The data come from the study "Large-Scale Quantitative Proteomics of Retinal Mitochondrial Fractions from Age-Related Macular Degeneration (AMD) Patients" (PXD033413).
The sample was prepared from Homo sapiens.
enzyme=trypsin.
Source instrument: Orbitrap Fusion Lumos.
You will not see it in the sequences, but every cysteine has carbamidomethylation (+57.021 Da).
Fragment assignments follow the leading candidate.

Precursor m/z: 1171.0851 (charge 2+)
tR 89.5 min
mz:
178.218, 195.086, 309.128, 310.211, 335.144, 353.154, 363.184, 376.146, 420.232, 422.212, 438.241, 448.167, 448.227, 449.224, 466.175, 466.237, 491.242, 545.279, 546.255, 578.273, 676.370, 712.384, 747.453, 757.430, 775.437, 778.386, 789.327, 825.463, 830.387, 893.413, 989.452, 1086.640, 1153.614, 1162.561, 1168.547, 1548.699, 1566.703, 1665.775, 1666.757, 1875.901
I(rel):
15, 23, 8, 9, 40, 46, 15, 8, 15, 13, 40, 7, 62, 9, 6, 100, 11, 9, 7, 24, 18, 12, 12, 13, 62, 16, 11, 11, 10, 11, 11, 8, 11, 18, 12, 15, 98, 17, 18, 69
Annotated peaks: 363.184 y3; 491.242 y5; 578.273 y6; 778.386 y8; 893.413 y9; 1168.547 y11; 1566.703 y15; 1665.775 y16; 1875.901 y18; 195.086 b2; 353.154 b4; 466.237 b5; 676.370 b7; 775.437 b8; 1548.699 y15-H2O; 335.144 b4-H2O; 448.227 b5-H2O; 545.279 b6-H2O; 757.430 b8-H2O; 438.241 a5; 1162.561 precursor-NH3++; 310.211 internal PIV
Matches:
- HGGTIPIVPTAEFQDSISGASEK [0.99]
PTMs: none; Matched intensity: 79%; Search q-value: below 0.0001; Protein: Glutamate dehydrogenase 2, mitochondrial (GLUD2, P49448); Position in protein: 481-503; Species: Homo sapiens; Measured neutral mass: 2340.156 Da; Residues whose order the peaks leave open: H1-G2, G3-T4, P6-I7, P9-E12, F13-Q14, S16-I17, G19-A20, S21-K23